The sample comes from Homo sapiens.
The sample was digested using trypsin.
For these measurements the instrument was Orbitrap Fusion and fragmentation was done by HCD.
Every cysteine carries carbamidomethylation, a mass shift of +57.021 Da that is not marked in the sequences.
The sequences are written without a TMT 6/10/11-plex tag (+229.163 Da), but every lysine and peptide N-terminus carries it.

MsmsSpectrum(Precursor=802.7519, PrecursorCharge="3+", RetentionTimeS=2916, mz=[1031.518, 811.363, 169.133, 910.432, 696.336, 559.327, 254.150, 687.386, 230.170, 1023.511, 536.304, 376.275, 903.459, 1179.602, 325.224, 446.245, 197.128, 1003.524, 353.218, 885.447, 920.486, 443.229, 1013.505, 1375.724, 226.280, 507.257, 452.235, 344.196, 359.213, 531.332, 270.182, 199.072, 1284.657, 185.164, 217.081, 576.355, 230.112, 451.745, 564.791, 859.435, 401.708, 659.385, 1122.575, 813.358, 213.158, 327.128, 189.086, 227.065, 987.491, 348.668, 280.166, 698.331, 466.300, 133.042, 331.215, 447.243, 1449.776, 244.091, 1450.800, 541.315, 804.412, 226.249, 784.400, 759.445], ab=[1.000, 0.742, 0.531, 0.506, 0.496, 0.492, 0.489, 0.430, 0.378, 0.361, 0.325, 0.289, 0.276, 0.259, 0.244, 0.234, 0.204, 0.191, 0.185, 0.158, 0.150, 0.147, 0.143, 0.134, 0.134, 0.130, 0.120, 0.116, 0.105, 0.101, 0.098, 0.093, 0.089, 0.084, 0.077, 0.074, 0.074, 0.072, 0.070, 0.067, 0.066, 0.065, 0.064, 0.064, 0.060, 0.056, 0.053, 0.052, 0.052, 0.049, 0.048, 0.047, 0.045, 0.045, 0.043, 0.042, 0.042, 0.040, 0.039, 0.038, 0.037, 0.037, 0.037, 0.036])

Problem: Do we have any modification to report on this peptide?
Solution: No modifications to list.

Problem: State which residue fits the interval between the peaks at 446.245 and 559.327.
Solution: The peaks are 113.082 apart, matching leucine or isoleucine (L/I) with residue mass 113.084.

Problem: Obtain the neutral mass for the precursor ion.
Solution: Mass (neutral) 2405.234 Da, computed as (m/z − 1.00728) × 3.

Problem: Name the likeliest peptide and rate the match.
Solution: ESLQDTQPVGVLVDCCK
Probability correct: 99%

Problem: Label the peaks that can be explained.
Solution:
376.275: y(1)
536.304: y(2)
696.336: y(3)
348.668: y(3)^2
811.363: y(4)
910.432: y(5)
1023.511: y(6)
1122.575: y(7)
1179.602: y(8)
1375.724: y(10)
359.213: b(1)
446.245: b(2)
559.327: b(3)
687.386: b(4)
903.459: b(6)
1031.518: b(7)
1284.657: b(10)
541.315: b(3)-H2O
784.400: b(5)-H2O
885.447: b(6)-H2O
1013.505: b(7)-H2O
331.215: a(1)
531.332: a(3)
1003.524: a(7)
169.133: int PV-CO
185.164: int VL-CO
189.086: int DT-CO
197.128: int PV
199.072: int DT-H2O
213.158: int VL
217.081: int DT
230.112: int TQ
244.091: int QD
254.150: int PVG
270.182: int GVL
353.218: int PVGV
466.300: int PVGVL
133.042: C(cam) immonium
230.170: whole tag

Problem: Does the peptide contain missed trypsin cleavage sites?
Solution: There are none.

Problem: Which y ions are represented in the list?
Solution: y1, y2, y3, y4, y5, y6, y7, y8 and y10.